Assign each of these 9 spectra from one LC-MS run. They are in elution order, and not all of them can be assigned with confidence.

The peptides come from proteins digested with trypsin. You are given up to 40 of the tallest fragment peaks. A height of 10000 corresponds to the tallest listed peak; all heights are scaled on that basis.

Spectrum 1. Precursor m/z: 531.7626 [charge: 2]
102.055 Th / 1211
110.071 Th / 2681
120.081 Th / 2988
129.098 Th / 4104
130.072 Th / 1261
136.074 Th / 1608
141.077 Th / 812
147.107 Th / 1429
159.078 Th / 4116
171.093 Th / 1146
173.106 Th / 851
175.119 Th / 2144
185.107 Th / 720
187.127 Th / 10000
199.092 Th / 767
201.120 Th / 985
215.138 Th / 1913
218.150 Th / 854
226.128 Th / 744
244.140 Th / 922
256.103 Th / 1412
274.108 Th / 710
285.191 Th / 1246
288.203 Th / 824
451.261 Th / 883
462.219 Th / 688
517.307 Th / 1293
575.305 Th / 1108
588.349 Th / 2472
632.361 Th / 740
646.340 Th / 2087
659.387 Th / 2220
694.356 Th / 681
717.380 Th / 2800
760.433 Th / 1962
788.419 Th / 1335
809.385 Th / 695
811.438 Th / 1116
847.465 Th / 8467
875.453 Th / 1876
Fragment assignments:
102.055	imm(E)
159.078	a2
201.120	y2-NH3
218.150	y2
274.108	b3
462.219	y4
575.305	y5
646.340	y6
717.380	y7
788.419	y8
875.453	y9
ID: DASAAALEDAK isolated at M+1, probability 99%

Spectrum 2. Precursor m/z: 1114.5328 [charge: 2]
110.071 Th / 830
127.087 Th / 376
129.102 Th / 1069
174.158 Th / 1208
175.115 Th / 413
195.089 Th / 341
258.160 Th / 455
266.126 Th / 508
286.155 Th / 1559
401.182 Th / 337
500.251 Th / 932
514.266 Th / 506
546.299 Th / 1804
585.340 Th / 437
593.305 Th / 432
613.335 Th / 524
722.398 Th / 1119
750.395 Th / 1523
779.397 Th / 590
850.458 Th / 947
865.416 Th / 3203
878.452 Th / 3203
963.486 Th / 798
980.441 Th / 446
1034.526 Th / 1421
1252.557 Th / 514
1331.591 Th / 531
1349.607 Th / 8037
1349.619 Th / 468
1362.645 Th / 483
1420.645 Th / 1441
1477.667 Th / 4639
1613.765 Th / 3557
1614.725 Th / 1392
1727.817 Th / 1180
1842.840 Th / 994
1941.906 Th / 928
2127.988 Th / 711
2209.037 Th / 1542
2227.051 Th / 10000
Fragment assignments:
110.071	imm(H)
195.089	int(HG)
258.160	a2
266.126	int(HGA)
286.155	b2
401.182	int(WVD)
500.251	b4
514.266	int(WVDL)
546.299	y5
585.340	a5
613.335	b5
722.398	a6
750.395	b6
850.458	a8
865.416	y8
878.452	b8
980.441	y9
1252.557	y12
1331.591	y13-H2O
1349.607	y13
1362.645	b13
1420.645	y14
1477.667	y15
1614.725	y16
1727.817	y17
1842.840	y18
1941.906	y19
2127.988	y20
2227.051	precursor
ID: VWVDLHGAPGSQN[Deamidated]GFDNSGLR isolated at M+1, probability 90%

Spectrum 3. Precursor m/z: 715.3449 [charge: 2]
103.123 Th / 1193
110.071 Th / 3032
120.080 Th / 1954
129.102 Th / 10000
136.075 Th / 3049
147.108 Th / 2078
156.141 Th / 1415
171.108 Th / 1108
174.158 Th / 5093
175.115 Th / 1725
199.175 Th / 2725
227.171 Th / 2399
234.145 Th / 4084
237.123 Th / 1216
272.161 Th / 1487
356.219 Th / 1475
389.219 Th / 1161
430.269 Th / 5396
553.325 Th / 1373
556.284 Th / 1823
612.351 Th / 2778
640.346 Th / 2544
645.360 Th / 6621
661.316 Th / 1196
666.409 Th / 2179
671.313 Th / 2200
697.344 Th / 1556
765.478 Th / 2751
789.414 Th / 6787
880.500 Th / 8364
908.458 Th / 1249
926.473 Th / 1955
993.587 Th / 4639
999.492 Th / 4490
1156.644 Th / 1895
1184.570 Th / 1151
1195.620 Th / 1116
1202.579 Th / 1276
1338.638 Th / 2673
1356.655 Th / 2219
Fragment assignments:
120.080	imm(F)
556.284	y4
671.313	y5
1338.638	y11-H2O
1356.655	y11
ID: ADTREALDFFSR isolated at M+2, probability 25%; alternatively ADTREAIDFFSR isolated at M+2, probability 25%; alternatively something unlisted, probability 50%
Mass alone cannot separate the I and L versions.

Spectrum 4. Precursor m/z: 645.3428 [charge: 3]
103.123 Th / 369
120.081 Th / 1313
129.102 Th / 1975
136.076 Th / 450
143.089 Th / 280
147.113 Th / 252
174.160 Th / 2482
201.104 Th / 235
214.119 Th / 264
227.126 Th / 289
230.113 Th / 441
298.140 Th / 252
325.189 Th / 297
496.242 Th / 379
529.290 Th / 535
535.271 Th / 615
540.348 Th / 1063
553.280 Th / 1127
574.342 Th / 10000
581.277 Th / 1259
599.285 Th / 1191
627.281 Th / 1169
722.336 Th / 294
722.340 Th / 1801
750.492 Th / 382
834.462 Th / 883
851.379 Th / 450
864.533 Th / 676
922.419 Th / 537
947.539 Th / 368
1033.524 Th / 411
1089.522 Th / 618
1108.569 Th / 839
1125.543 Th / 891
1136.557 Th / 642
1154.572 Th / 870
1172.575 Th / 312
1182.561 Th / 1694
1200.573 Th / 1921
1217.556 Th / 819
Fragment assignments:
120.081	b2-H2O²⁺
129.102	y1-H2O
136.076	imm(Y)
147.113	y1
496.242	y4
540.348	b5
722.336	y6
750.492	b7
851.379	y7
864.533	b8
922.419	y8
ID: KQGLLPLNFAEPEAYDK isolated at M+1, probability 90%

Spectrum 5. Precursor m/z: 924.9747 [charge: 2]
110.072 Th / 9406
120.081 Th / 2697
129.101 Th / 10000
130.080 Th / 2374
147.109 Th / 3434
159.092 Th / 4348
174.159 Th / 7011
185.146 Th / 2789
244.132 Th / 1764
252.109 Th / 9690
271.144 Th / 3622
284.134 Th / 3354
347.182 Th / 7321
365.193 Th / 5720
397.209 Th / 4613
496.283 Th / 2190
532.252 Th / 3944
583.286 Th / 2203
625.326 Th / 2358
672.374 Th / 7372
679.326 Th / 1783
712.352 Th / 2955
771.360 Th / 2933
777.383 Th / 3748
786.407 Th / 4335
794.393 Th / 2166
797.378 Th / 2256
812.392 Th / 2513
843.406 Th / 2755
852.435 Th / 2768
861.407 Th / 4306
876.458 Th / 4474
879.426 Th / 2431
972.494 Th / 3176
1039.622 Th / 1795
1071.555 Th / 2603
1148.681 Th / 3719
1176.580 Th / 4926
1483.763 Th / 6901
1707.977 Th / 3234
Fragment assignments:
110.072	imm(H)
129.101	y1-H2O
159.092	imm(W)
252.109	b2
347.182	b3-H2O
365.193	b3
672.374	y5
777.383	b7
786.407	y6
876.458	b8
972.494	y7
1071.555	y8
1176.580	b10
1483.763	y12
ID: HNLPDTVVWNPWIEK isolated at M+1, probability 90%

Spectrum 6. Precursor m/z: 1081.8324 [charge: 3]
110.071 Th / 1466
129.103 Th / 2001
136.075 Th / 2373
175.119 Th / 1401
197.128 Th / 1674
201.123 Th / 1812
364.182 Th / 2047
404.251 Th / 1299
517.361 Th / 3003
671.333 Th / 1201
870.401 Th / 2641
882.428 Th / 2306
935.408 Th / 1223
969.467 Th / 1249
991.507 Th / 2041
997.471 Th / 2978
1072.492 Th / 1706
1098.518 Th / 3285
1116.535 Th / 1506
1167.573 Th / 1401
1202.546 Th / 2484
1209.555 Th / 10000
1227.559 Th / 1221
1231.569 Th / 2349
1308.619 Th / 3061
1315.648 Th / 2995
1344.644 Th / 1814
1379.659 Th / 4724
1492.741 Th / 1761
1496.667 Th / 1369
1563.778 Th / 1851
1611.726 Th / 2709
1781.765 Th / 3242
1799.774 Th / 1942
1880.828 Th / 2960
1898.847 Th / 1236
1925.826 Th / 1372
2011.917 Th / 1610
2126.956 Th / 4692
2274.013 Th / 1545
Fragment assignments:
110.071	imm(H)
129.103	y1-H2O
136.075	imm(Y)
201.123	b2
364.182	b3
404.251	y4
870.401	y8
969.467	y9
997.471	b18-H2O²⁺
1072.492	b9
1098.518	y10-H2O
1116.535	y10
1167.573	y11-CH4SO
1231.569	y11
1344.644	y12
1496.667	b13
1781.765	b16-H2O
1799.774	b16
1880.828	b17-H2O
1898.847	b17
2011.917	b18
2126.956	b19
2274.013	b20
ID: TVYVEHDIDGTHEDTSVLDFVFM[Oxidation]GDVGTK isolated at M+1, probability 90%

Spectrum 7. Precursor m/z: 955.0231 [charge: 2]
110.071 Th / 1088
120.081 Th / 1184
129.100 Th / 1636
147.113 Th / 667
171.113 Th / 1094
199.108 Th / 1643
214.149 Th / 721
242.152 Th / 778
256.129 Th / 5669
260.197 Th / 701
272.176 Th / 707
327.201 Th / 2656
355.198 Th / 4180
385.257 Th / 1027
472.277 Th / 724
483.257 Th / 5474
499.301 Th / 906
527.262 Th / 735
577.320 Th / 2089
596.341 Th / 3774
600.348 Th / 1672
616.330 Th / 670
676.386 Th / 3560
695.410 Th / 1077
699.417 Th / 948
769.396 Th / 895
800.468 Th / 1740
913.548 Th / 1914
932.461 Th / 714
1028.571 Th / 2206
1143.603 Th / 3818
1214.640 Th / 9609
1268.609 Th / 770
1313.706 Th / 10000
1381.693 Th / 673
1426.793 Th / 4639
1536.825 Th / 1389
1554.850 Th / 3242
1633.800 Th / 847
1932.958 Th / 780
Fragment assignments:
171.113	a2
199.108	b2
242.152	int(QI)
256.129	b3
327.201	a4
355.198	b4
385.257	y3
483.257	b5
499.301	y4
596.341	b6
600.348	y5
695.410	b7
699.417	y6
800.468	y7
913.548	y8
1028.571	y9
1143.603	y10
1214.640	y11
1313.706	y12
1426.793	y13
1554.850	y14
ID: [Delta:H(2)C(2)]-TAGVQIVADDLTVTNPLR, probability 90%

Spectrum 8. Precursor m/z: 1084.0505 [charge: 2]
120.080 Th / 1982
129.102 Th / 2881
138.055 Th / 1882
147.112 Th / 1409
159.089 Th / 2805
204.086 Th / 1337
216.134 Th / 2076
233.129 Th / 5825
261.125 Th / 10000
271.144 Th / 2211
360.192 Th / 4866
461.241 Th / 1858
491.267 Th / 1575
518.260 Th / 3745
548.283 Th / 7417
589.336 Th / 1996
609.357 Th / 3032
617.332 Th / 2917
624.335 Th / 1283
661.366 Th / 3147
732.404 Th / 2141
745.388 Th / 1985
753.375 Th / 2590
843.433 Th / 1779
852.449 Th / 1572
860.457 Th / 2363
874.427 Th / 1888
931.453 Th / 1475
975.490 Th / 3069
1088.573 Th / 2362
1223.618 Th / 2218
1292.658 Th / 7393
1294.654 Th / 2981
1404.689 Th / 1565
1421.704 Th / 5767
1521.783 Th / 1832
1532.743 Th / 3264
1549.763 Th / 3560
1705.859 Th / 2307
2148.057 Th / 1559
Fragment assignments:
120.080	imm(F)
129.102	y1-H2O
147.112	y1
624.335	y6
745.388	b7
753.375	y7
852.449	y8
1223.618	y11
1294.654	y12
1521.783	y14
ID: VFGLN[Deamidated]NVQAEELVEFSSGVK, probability 50%; alternatively VFGLNN[Deamidated]VQAEELVEFSSGVK, probability 35%; alternatively something unlisted, probability 15%
The peaks do not settle the modification site.

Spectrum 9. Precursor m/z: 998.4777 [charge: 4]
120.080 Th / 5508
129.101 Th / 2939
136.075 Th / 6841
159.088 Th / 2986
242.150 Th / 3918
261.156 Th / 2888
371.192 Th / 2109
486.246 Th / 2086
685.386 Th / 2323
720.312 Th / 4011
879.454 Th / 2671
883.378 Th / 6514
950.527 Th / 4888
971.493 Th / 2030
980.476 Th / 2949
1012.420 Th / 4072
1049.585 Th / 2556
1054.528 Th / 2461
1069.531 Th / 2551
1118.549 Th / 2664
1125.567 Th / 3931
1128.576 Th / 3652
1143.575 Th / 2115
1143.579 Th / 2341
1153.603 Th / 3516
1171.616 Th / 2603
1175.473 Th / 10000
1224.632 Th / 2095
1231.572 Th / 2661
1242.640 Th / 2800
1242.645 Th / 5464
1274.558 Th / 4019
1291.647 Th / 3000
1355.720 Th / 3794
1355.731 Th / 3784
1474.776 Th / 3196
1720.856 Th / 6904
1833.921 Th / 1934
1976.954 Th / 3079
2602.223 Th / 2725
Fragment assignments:
120.080	imm(F)
129.101	y1-H2O
136.075	imm(Y)
261.156	y2
486.246	b9²⁺
720.312	y6
883.378	y7
971.493	b9
1012.420	y8
1118.549	b21-H2O²⁺
1153.603	b11-H2O
1171.616	b11
1175.473	y9
1224.632	b12-H2O
1242.645	b12
1274.558	y10
1355.731	b13
1720.856	b16
1833.921	b17
2602.223	b25
ID: VPGSRPFTEVTAIYSDLM[Oxidation]SSVFSGGLVYEYSQEDNK isolated at M+2, probability 90%